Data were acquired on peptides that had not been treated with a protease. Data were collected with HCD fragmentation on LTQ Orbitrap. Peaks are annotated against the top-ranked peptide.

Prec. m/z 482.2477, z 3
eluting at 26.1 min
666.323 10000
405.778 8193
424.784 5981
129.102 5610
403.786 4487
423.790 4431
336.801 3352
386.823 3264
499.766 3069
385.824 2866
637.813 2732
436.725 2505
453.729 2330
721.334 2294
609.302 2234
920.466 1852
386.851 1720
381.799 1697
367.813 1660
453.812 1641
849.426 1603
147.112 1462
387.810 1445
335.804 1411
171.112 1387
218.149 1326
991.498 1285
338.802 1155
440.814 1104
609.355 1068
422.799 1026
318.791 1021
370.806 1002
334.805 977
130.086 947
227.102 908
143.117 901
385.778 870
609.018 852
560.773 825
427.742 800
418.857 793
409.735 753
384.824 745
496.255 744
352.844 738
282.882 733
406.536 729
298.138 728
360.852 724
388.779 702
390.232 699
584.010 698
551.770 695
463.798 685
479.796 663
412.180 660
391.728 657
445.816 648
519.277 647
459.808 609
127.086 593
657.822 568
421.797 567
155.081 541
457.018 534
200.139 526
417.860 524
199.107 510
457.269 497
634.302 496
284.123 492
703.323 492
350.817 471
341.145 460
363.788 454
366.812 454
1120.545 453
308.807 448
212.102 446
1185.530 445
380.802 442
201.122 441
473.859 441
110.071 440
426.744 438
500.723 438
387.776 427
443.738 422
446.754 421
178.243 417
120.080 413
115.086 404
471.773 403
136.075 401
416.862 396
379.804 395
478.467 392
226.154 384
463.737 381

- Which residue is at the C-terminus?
  Lysine [K].

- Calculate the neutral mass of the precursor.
  With 1.00728 as the proton mass, (m/z − 1.00728) × 3 = 1443.721 Da.

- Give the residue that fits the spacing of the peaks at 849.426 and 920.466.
  Measured gap 71.040 versus residue mass 71.037: a match to alanine (A).

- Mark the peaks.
  129.102 y1-H2O | 130.086 y1-NH3 | 143.117 a2 | 147.112 y1 | 171.112 b2 | 200.139 a3 | 201.122 y2-NH3 | 212.102 int(GGP) | 218.149 y2 | 284.123 int(GPE) | 298.138 int(PEA) | 341.145 int(GGPE) | 390.232 y4 | 406.536 y12+++ | 496.255 y10++ | 519.277 y5 | 551.770 y11-H2O++ | 560.773 y11++ | 609.302 y12++ | 634.302 y6 | 637.813 y13++ | 666.323 y14++ | 703.323 y7-H2O | 721.334 y7 | 849.426 y8 | 920.466 y9 | 991.498 y10 | 1120.545 y11

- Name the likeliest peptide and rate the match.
  1. LGGPEAAKSDETAAK, secure, 99%